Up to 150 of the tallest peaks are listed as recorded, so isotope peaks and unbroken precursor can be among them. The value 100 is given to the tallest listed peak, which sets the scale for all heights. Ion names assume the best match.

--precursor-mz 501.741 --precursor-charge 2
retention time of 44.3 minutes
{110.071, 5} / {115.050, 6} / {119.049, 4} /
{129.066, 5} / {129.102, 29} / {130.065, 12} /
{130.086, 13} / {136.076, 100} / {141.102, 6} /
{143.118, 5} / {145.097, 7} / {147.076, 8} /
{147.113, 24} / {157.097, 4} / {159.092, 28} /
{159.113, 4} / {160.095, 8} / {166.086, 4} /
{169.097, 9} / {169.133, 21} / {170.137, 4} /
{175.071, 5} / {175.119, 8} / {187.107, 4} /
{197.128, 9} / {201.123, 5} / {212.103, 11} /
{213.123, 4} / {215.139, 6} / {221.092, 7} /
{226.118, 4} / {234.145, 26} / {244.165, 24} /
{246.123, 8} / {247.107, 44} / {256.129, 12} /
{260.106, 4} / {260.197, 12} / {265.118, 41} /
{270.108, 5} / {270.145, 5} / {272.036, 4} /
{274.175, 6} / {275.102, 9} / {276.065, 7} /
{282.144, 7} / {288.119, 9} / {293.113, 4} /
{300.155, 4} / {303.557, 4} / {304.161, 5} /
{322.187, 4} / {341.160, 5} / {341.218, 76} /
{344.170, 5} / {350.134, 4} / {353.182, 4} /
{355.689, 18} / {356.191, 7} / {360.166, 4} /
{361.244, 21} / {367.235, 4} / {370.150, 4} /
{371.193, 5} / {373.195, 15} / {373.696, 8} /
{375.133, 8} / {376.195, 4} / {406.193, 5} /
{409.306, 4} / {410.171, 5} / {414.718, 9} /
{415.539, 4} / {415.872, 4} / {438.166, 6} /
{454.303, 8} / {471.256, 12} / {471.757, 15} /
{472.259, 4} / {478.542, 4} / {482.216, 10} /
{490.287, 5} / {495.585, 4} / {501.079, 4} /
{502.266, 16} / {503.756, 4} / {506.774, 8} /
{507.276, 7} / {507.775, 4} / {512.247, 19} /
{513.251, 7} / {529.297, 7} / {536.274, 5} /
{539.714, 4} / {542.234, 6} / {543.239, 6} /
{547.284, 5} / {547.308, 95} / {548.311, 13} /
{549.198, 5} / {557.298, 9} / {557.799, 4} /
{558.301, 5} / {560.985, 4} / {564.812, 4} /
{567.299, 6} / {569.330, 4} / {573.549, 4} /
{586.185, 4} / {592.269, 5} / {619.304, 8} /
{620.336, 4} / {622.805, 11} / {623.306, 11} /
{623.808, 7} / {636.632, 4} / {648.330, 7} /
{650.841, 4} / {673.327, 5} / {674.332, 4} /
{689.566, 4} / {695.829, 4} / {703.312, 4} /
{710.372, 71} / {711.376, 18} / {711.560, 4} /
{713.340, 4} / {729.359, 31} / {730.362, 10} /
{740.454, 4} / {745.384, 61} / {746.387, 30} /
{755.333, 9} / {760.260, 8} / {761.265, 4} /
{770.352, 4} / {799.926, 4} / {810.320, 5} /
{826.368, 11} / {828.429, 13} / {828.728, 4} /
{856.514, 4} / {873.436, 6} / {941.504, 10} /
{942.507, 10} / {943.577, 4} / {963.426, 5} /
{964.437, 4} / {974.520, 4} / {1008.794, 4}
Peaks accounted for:
* 147.113 = y1 +K
* 260.197 = y2 +L
* 361.244 = y3 +T
* 490.287 = y4 +E
* 547.308 = y5 +G
* 710.372 = y6 +Y
* 355.689 = y6^2
* 873.436 = y7 +Y
* 293.113 = b2 +EY
* 129.102 = y1-H2O
* 130.086 = y1-NH3
* 529.297 = y5-H2O
* 275.102 = b2-H2O
* 438.166 = b3-H2O
* 265.118 = a2
* 270.108 = internal-GET-H2O
* 288.119 = internal-GET
* 350.134 = internal-YGE
* 136.076 = immonium Y
* 356.191 = y6^2 iso1
* 548.311 = y5 iso1
* 711.376 = y6 iso1
Matches:
* EYYGETLK, 99%
Calculated mass: 1001.4706 Da | Matched intensity: 32% | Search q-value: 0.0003 | Measured neutral mass: 1001.467 Da

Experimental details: Taxonomy: Chlamydomonas reinhardtii. Sample conditions: material: soluble secretome of mating gametes; extract: SDS-PAGE gel slice, tryptic digest. The enzyme used for digestion was trypsin. The instrument in this experiment was Orbitrap Fusion.